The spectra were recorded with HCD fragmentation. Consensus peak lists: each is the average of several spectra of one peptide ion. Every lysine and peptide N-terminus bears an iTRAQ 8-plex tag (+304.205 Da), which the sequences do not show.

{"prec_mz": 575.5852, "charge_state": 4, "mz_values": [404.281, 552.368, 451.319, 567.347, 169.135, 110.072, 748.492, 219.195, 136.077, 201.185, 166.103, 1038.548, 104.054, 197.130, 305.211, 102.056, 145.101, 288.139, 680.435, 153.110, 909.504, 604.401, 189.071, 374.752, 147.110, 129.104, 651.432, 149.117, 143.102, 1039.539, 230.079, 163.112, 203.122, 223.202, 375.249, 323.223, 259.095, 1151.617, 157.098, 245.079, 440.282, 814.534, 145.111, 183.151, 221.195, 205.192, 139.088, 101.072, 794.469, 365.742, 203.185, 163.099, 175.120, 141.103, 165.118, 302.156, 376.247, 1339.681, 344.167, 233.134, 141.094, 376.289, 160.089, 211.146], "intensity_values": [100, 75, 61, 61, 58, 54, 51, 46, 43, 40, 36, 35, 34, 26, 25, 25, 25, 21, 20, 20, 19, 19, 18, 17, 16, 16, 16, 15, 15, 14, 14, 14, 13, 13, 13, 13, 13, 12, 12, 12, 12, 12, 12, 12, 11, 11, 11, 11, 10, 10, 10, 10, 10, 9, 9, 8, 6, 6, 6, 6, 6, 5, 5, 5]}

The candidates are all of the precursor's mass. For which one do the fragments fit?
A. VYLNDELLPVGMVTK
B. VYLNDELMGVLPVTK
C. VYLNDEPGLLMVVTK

Option B: VYLNDELMGVLPVTK. Count the b and y ions that match: 10 for A, 13 for B and 9 for C.

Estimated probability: 99%
Ion assignments: b1 at 404.28 | y2 at 552.37 | y1 at 451.32 | b2 at 567.35 | int PV-CO at 169.14 | y4 at 748.49 | imm(Y) at 136.08 | b6 at 1038.55 | imm(M) at 104.05 | int PV at 197.13 | whole tag at 305.21 | imm(E) at 102.06 | int MGV at 288.14 | b3 at 680.44 | b5 at 909.50 | int MG at 189.07 | y4^2 at 374.75 | int GV-CO at 129.10 | y3 at 651.43 | b6 isotope at 1039.54 | int ND at 230.08 | y4^2 isotope at 375.25 | b7 at 1151.62 | int GV at 157.10 | int DE at 245.08 | int LP-CO at 183.15 | b4 at 794.47 | y4-H2O^2 at 365.74 | int LMG at 302.16 | b9 at 1339.68 | a1 at 376.29 | int LP at 211.15